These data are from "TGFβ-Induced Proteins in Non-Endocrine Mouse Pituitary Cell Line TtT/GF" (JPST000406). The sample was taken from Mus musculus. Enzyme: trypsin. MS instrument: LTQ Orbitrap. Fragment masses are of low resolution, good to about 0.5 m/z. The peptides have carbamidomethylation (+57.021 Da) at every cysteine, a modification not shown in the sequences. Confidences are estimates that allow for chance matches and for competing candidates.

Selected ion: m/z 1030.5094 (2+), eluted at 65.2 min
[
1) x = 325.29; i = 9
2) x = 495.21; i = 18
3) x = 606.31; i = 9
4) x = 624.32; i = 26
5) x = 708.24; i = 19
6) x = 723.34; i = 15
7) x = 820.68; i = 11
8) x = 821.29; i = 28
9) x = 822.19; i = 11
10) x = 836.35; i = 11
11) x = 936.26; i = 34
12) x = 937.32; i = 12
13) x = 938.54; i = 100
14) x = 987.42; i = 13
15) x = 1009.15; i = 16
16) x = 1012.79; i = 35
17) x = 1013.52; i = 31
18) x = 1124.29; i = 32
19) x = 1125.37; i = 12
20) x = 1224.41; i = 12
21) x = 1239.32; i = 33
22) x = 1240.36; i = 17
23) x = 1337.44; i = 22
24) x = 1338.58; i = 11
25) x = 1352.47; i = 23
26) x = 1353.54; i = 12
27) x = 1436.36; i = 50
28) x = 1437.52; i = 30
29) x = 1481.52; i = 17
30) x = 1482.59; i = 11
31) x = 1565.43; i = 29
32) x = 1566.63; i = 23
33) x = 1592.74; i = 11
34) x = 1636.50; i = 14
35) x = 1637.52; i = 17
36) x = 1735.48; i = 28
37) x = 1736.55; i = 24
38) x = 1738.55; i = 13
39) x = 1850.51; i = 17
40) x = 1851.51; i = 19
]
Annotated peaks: 495.21 y5, 624.32 y6, 708.24 b6, 723.34 y7, 821.29 b7, 822.19 b7 iso1, 836.35 y8, 936.26 b8, 937.32 b8 iso1, 938.54 y16^2+, 1124.29 y10, 1125.37 y10 iso1, 1224.41 b10, 1239.32 y11, 1240.36 y11 iso1, 1337.44 b11, 1338.58 b11 iso1, 1352.47 y12, 1353.54 y12 iso1, 1436.36 b12, 1437.52 b12 iso1, 1481.52 y13, 1482.59 y13 iso1, 1565.43 b13, 1636.50 b14, 1637.52 b14 iso1, 1735.48 b15, 1736.55 b15 iso1, 1738.55 y15, 1850.51 b16, 1851.51 b16 iso1
Plausible peptides:
  ALHEQEIDCQLVEAVDGK[+6.0201]: almost certain, 99%
Mods: a heavy SILAC label on K18; Formula: C80[13C]6H140N24O32S; Precursor error: +2.7 ppm; Matched intensity: 82%; From protein: Procollagen galactosyltransferase 1 (Colgalt1, Q8K297); Taxon: Mus musculus; Neutral mass: 2059.004 Da